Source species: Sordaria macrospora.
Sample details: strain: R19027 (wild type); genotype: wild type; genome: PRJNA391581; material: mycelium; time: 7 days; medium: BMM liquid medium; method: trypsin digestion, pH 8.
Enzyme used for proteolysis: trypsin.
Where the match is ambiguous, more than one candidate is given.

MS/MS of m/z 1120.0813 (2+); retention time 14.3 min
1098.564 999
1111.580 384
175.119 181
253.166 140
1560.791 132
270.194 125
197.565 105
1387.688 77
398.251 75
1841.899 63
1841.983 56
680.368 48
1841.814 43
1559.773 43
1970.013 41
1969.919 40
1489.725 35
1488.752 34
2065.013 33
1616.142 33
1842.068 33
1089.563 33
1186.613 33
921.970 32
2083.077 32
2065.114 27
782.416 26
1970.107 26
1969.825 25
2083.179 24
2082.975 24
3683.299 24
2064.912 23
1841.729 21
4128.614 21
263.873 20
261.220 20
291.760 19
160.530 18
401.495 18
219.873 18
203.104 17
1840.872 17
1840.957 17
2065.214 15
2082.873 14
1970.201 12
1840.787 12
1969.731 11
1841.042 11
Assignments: 175.12 -> y1, 680.37 -> y6, 1387.69 -> y13, 1488.75 -> y14, 1841.90 -> y18, 270.19 -> b2, 398.25 -> b3, 1559.77 -> b15, 2065.01 -> b20, 253.17 -> b2-NH3, 1111.58 -> p-NH3++
Candidate sequences:
  IRQPNAATTTTTTTTTTTTTR	0.90
PTMs: none
Calculated monoisotopic mass: 2238.1452 Da
Mass error: +1.3 ppm
Intensity explained: 36%
Backbone bonds with an ion: 6 of 20
Protein: Phosphoinositide phospholipase C (SMACR_07075, A0A8S8ZLH2)
Protein's organism: Sordaria macrospora
Order taken from the database: I1-R2, P4-A7